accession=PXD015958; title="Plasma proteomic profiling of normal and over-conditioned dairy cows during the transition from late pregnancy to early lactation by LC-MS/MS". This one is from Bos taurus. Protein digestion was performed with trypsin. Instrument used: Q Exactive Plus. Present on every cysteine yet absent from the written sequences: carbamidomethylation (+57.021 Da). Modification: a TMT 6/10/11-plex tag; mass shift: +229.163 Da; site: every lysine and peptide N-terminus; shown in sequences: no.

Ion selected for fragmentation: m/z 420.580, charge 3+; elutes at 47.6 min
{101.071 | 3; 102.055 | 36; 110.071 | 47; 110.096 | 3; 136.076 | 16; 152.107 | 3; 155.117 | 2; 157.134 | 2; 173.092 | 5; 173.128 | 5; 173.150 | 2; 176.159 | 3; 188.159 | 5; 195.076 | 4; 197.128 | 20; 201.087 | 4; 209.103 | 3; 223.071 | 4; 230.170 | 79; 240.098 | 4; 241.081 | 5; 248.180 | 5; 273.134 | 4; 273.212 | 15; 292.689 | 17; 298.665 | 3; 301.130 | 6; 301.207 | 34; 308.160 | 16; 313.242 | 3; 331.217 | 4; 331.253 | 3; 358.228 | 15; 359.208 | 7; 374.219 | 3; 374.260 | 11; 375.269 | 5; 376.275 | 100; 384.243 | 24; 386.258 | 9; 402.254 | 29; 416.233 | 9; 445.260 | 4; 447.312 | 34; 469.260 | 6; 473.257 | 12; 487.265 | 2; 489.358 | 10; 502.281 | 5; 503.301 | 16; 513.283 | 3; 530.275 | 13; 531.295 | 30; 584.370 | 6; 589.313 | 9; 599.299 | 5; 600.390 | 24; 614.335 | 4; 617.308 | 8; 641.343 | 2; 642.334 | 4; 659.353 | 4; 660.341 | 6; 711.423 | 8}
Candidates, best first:
* ATEEQ[Ammonia-loss]LK (very likely)
Mods: ammonia loss on Q5
Monoisotopic mass: 1258.7175 Da
Bonds covered: 6 of 6
Observed mass: 1258.718 Da
Stretches of unproven order: none
Peak annotations: 102.06 (E immonium); 230.17 (intact tag); 273.21 (a1); 301.21 (b1); 374.26 (a2); 376.28 (y1); 384.24 (b2-H2O); 402.25 (b2); 489.36 (y2); 503.30 (a3); 513.28 (b3-H2O); 531.30 (b3); 600.39 (y3); 642.33 (b4-H2O); 660.34 (b4); 711.42 (y4-H2O)